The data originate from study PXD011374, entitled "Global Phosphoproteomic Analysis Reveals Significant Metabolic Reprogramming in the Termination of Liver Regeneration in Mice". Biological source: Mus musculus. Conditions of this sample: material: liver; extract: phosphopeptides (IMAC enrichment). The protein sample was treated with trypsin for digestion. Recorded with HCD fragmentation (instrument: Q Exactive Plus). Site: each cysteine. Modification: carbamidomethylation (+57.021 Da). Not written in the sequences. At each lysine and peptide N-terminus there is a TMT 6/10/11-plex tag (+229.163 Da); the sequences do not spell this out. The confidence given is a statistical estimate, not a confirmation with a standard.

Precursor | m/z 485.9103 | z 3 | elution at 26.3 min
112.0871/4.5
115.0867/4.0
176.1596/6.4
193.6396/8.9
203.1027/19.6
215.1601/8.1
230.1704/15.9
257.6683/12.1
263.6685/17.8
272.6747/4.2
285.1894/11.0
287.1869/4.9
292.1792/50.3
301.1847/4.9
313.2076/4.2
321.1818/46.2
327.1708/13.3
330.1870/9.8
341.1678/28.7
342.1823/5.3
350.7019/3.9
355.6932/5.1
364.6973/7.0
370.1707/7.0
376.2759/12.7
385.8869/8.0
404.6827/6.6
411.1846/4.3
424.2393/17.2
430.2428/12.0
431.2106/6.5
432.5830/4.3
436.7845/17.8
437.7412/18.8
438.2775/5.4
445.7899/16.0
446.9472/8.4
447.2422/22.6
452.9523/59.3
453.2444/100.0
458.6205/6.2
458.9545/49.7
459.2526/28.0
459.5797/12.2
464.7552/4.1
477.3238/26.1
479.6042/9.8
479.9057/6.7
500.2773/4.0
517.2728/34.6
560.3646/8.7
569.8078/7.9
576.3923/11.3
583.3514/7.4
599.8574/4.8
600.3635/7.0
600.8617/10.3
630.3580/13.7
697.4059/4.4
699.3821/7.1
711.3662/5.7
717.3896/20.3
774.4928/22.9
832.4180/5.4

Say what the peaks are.
203.1027 y(2) | 430.2428 y(4) | 517.2728 y(5) | 630.3580 y(6) | 717.3896 y(7) | 832.4180 y(8) | 193.6396 b(1)++ | 370.1707 b(4)++ | 699.3821 y(7)-H2O | 263.6685 b(3)-H3PO4++ | 321.1818 b(4)-H3PO4++ | 364.6973 b(5)-H3PO4++ | 404.6827 b(5)-H2O++ | 464.7552 b(7)-H3PO4++ | 500.2773 b(8)-H3PO4++ | 479.9057 precursor-H2O+++ | 112.0871 immonium R-NH3 | 230.1704 whole tag

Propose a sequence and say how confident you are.
1) RAS(ph)DSLSARPS | 99%